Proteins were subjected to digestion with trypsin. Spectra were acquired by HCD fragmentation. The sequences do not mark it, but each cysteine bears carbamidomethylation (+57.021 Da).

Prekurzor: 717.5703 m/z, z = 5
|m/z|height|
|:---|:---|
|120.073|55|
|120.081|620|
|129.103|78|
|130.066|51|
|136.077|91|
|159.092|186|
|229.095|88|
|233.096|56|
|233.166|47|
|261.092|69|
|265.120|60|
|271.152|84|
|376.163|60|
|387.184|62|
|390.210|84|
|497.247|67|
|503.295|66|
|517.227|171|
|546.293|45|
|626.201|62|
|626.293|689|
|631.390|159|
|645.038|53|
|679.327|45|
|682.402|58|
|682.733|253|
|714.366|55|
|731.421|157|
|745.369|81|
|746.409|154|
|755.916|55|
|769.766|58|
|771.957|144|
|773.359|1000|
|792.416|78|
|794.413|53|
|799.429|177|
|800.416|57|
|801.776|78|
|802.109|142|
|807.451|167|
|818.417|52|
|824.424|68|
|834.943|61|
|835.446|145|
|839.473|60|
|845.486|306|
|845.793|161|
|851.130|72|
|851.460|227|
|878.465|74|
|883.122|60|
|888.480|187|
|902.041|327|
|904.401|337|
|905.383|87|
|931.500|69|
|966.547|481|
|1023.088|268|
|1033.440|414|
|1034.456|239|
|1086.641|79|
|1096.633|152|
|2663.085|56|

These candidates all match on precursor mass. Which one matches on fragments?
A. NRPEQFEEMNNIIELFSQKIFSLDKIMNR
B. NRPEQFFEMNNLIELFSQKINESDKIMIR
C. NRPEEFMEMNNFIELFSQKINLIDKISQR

Select C (NRPEEFMEMNNFIELFSQKINLIDKISQR). b and y ions matched in the spectrum: 2 for A, 2 for B and 23 for C.

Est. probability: 99%
Assignments:
- imm. F, 120.081
- int NN, 229.095
- int ME-CO, 233.096
- int ME, 261.092
- b2, 271.152
- int NNF, 376.163
- b6^2+, 387.184
- y3, 390.210
- b4, 497.247
- y4, 503.295
- b8^2+, 517.227
- b5, 626.293
- y5, 631.390
- y17^3+, 682.402
- y18^3+, 731.421
- a6, 745.369
- y6, 746.409
- y13^2+, 771.957
- b6, 773.359
- y20^3+, 807.451
- y14^2+, 845.486
- y21^3+, 851.130
- y15^2+, 902.041
- b7, 904.401
- y16^2+, 966.547
- y17^2+, 1023.088
- b8, 1033.440
- y9, 1086.641
- y18^2+, 1096.633